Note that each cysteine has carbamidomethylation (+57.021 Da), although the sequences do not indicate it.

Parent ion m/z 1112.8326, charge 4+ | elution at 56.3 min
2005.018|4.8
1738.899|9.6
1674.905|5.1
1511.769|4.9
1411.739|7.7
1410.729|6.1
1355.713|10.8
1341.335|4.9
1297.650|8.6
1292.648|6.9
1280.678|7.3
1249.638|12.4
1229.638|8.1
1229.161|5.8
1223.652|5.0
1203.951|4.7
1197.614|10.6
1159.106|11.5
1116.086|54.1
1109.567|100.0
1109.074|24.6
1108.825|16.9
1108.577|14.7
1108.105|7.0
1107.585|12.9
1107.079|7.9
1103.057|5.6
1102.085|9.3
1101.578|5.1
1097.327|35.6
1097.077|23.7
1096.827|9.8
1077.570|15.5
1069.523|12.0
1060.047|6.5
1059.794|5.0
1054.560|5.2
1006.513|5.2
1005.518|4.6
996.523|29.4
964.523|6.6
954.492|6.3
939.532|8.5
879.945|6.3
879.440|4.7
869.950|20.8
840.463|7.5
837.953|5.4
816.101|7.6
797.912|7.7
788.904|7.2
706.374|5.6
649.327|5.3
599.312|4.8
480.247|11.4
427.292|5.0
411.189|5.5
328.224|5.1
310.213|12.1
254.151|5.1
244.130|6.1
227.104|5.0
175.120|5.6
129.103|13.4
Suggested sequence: LTLVFEHVDQDLTTYLDKVPEPGVPTETIKDMM[Oxidation]FQLLR
Chance of being right: 50%
Also possible: LTLVFEHVDQDLTTYLDKVPEPGVPTETIKDM[Oxidation]MFQLLR (confidence 40%)
Source protein: Cyclin-dependent kinase 6 (CDK6, Q00534) | Neutral mass: 4447.301 Da
Peak assignments, assuming the first:
175.12 → y1
227.10 → internal-PE
244.13 → internal-DK
254.15 → internal-PGV
310.21 → b3-H2O
328.22 → b3
427.29 → b4
480.25 → internal-PEPGV
599.31 → y9^2
649.33 → b11^2
706.37 → y11^2
797.91 → b14-H2O^2
837.95 → y14-CH4SO^2
840.46 → b7
869.95 → y14^2
879.44 → b15-H2O^2
879.95 → b15-H2O^2 13C
939.53 → b8
954.49 → y7
964.52 → y17-CH4SO^2
996.52 → y17^2
1005.52 → y8-CH4SO
1006.51 → y8-CH4SO 13C
1054.56 → b9
1069.52 → y8
1077.57 → y19-CH4SO^2
1096.83 → parent-CH4SO^4
1097.08 → parent-CH4SO^4 13C
1097.33 → parent-CH4SO^4 13C2
1107.08 → b19-H2O^2
1107.59 → b19-H2O^2 13C
1108.58 → parent-NH3^4
1108.83 → parent-NH3^4 13C
1109.07 → parent-NH3^4 13C2
1109.57 → y19^2
1116.09 → b19^2
1159.11 → y20^2
1197.61 → y9
1297.65 → b11
1341.34 → y34^3
1355.71 → b24^2
1410.73 → b12
1411.74 → y11
1511.77 → b13
1738.90 → y14

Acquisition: Taxon: Homo sapiens. Protease for the digest: trypsin. Ions fragmented via HCD.